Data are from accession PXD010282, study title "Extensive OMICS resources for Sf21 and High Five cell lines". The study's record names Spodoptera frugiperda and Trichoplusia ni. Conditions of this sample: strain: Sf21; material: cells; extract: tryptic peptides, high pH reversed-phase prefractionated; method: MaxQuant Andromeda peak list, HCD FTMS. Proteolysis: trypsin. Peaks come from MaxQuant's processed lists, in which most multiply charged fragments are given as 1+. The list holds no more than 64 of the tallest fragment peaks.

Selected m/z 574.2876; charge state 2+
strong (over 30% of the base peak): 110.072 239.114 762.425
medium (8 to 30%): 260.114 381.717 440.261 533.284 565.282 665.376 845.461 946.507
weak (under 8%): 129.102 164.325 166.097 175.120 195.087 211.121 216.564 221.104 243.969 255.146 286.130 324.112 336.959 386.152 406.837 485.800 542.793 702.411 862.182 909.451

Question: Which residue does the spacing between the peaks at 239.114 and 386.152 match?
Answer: The two peaks differ by 147.038; this matches methionine (M) with oxidation, residue mass 147.035.

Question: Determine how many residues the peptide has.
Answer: Its length is 10 residues.

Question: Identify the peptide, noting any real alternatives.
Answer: HTM(+15.99)PPQPAPR
Confidence in the match: near certain
Close rivals: -

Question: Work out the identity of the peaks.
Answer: 175.120 (y1), 440.261 (y4), 665.376 (y6), 762.425 (y7), 381.717 (y7²⁺), 909.451 (y8), 239.114 (b2), 386.152 (b3), 255.146 (y2-NH3), 845.461 (y8-CH4SO), 946.507 (y9-CH4SO), 221.104 (b2-H2O), 211.121 (a2), 565.282 (precursor-H2O²⁺), 110.072 (H immonium)

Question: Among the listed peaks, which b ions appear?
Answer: b2 and b3.

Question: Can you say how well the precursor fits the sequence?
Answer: m/z calculated: 574.2875. Resulting error: +0.2 ppm.